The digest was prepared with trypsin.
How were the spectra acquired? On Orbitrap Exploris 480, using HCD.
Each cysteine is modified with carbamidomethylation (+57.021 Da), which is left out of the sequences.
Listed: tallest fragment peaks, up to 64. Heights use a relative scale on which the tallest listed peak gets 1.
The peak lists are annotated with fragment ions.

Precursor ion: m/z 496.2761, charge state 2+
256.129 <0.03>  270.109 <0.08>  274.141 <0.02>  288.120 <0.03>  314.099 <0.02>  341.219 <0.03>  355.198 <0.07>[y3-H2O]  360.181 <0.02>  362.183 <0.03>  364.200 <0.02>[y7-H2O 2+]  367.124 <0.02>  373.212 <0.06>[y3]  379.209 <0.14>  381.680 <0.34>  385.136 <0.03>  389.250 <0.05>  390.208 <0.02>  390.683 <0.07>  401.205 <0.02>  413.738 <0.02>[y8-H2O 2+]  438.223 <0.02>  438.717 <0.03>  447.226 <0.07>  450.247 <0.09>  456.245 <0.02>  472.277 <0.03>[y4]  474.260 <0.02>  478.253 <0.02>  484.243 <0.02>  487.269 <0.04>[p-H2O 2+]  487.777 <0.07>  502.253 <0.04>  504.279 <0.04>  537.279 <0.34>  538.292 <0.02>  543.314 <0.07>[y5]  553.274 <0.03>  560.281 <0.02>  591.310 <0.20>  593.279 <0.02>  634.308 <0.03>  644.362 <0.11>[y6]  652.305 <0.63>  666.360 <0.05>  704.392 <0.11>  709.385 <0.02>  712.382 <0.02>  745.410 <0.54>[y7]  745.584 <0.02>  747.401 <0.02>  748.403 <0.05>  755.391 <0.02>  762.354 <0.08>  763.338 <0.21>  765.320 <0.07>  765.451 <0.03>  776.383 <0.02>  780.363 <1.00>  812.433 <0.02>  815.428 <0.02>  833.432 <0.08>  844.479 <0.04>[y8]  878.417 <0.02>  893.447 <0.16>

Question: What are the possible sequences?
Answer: FVTTAVEPK (99%)
Probable co-eluting peptide: VLQDSAFGR (2+, m/z 496.76): 341.22 [b3] | 379.21 [y3] | 450.25 [y4] | 456.25 [b4] | 537.28 [y5] | 652.31 [y6] | 780.36 [y7] | 893.45 [y8]